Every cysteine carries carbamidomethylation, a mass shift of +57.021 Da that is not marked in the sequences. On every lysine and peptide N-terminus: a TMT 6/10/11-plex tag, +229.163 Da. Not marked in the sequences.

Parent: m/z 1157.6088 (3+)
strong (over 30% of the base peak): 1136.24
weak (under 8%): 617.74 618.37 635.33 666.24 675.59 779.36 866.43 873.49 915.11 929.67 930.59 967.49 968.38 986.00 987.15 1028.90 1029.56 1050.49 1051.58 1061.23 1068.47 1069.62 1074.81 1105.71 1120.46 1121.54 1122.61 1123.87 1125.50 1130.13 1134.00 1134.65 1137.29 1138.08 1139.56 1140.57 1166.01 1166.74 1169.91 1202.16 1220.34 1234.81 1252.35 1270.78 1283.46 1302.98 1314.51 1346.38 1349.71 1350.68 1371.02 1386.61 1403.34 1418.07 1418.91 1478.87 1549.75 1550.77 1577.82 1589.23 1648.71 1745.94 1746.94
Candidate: SYWLSTTAPLPMM[Oxidation]PVAEDEIKPYISR as its M+1 isotope
P(correct): 0.85
PTMs: oxidation on M13; Chemical formula: C153[13C]8H251N33[15N]2O45S2; Calculated mass: 3468.8079 Da; Matched intensity: 18%; Cleavages seen: 7 of 25; Species: Homo sapiens; Observed mass: 3469.805 Da (M+1 peak); Order not fixed by the main ion series: S1-L4, S5-T6, P9-M13, P14-D18, E19-K21, P22-R26
Fragment ions: 635.33 y5, 1234.81 y8, 1745.94 y13, 873.49 y13^2, 1252.35 y20^2, 1346.38 y22^2, 779.36 b4, 1068.47 b7, 1139.56 b8, 1121.54 b8-18, 1069.62 b7+i, 1122.61 b8-18+i, 1140.57 b8+i, 1746.94 y13+i

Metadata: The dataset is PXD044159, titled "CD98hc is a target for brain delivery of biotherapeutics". The sample under study is from Homo sapiens. The study engineers an Fc-based transport vehicle binding CD98hc (SLC3A2) to carry antibodies across the blood-brain barrier, and characterises its kinetics and biodistribution in knock-in mice and cynomolgus monkeys. These runs are TMT-multiplexed proteomics of isolated brain vessels (capillaries), likely used to profile membrane transporter targets such as CD98hc at the blood-brain barrier. The runs are two TMT sets, each split into 8 high-pH fractions. The digest was prepared with trypsin. How were the spectra acquired? On Orbitrap Fusion, using CID. The fragment scans are low resolution (about ±0.5 m/z).